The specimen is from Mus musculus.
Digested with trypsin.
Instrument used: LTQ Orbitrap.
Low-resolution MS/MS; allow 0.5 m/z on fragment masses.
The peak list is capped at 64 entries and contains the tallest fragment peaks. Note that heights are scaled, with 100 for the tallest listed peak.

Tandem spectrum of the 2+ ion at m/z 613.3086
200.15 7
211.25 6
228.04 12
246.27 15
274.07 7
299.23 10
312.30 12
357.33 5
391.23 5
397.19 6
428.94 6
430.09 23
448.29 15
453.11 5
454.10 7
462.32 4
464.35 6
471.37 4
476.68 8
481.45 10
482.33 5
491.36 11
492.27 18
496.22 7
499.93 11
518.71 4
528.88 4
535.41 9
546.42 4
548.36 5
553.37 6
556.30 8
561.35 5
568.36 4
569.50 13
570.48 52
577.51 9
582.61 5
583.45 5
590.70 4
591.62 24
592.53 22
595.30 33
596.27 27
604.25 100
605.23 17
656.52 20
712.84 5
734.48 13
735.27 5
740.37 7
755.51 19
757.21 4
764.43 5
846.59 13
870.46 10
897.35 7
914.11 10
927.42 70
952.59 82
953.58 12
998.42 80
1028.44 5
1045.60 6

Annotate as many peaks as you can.
312.30 y_2
496.22 y_4
656.52 y_5
755.51 y_6
870.46 y_7
927.42 y_8
464.35 y_8++
998.42 y_9
499.93 y_9++
556.30 y_10++
228.04 b_2
299.23 b_3
471.37 b_5
570.48 b_6
1045.60 b_10
211.25 b_2-NH3
453.11 b_5-H2O
454.10 b_5-NH3
553.37 b_6-NH3
897.35 b_9-NH3
1028.44 b_10-NH3
200.15 a_2
604.25 prec-H2O++

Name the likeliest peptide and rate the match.
NLAGDVC[Carbamidomethyl]AIMR[Label:13C(6)] - 99%

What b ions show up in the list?
b2, b3, b5, b6 and b10.

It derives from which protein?
SWI/SNF complex subunit SMARCC2 (Smarcc2, Q6PDG5), residues 489 to 499.